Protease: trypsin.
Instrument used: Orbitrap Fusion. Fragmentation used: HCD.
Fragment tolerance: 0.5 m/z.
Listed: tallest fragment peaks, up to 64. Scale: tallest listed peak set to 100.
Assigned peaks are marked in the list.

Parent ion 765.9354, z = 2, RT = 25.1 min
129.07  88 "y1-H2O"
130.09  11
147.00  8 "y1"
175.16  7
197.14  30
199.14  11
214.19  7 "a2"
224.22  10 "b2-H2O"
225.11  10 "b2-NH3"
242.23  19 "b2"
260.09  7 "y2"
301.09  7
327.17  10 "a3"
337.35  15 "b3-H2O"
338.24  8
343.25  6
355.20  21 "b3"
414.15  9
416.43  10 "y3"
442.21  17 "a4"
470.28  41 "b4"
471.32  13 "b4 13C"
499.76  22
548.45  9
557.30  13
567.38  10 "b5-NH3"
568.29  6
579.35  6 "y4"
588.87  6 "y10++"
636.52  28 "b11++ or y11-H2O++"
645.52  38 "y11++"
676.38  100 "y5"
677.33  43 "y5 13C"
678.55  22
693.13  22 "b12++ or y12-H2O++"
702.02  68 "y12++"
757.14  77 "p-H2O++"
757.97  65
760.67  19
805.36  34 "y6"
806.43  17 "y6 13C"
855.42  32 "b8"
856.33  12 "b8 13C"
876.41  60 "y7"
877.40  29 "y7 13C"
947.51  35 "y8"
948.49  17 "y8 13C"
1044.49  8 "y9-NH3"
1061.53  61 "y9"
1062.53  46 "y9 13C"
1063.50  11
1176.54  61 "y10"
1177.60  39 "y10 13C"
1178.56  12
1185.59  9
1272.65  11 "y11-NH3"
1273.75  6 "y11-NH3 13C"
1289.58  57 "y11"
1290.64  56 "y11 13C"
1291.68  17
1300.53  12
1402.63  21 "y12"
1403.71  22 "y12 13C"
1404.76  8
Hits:
1. KLLDNAAEPYRIK, 0.99
PTMs: none
Elemental formula: C69H115N19O20
Monoisotopic mass: 1529.8566 Da
Precursor error: -0.2 ppm
Matched intensity: 81%
Cleavages seen: 12 of 12
Neutral mass: 1529.856 Da
Order taken from the database: none